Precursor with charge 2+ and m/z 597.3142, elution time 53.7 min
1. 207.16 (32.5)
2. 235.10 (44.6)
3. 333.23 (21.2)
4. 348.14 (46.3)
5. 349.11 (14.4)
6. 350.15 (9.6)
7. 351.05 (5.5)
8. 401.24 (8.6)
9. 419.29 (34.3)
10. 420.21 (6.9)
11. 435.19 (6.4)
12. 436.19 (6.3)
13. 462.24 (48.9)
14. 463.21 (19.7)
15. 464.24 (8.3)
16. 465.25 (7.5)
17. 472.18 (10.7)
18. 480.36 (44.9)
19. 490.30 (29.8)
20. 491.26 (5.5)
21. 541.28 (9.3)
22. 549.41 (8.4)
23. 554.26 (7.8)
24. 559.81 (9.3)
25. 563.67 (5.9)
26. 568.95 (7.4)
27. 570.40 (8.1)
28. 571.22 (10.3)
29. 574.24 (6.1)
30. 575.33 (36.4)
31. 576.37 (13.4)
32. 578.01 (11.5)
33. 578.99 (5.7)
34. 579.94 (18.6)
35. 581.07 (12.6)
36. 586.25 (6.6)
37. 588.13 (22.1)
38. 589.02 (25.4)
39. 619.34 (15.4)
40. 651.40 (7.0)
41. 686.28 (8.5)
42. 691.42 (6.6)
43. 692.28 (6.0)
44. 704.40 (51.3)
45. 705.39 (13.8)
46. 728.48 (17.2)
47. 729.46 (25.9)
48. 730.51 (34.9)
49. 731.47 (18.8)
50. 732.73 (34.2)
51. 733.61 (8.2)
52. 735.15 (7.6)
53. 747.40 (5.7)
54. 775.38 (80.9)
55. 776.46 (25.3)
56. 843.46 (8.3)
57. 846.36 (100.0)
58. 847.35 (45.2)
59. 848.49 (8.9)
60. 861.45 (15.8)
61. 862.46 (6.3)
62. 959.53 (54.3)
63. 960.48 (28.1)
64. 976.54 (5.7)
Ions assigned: 207.16: a2 | 235.10: b2 | 333.23: y3 | 348.14: b3 | 401.24: b4-H2O | 419.29: b4 | 420.21: b4 M+1 | 462.24: y4 | 463.21: y4 M+1 | 480.36: y9++ | 490.30: b5 | 491.26: b5 M+1 | 575.33: y5 | 576.37: y5 M+1 | 619.34: b6 | 704.40: y6 | 705.39: y6 M+1 | 775.38: y7 | 776.46: y7 M+1 | 843.46: b8-H2O | 846.36: y8 | 847.35: y8 M+1 | 861.45: b8 | 862.46: b8 M+1 | 959.53: y9 | 960.48: y9 M+1 | 976.54: b9
ID: SFIAAEIEDAK (confidence 0.99)
Elemental formula: C53H84N12O19
Calculated mass: 1192.5976 Da
Precursor mass error: +13.6 ppm
Bond coverage: 8 of 10
Measured neutral mass: 1192.614 Da

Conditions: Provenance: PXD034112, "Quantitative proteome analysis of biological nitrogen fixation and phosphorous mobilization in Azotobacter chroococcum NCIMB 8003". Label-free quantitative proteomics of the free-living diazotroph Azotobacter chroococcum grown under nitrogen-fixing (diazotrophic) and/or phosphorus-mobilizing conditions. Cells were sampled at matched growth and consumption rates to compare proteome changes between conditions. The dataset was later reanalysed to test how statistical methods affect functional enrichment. Sample details: organism: Azotobacter chroococcum; strain: NCIMB 8003; material: cells. Digested with trypsin. MS/MS on Orbitrap Fusion, fragmentation by CID. The fragment scans are low resolution (about ±0.5 m/z).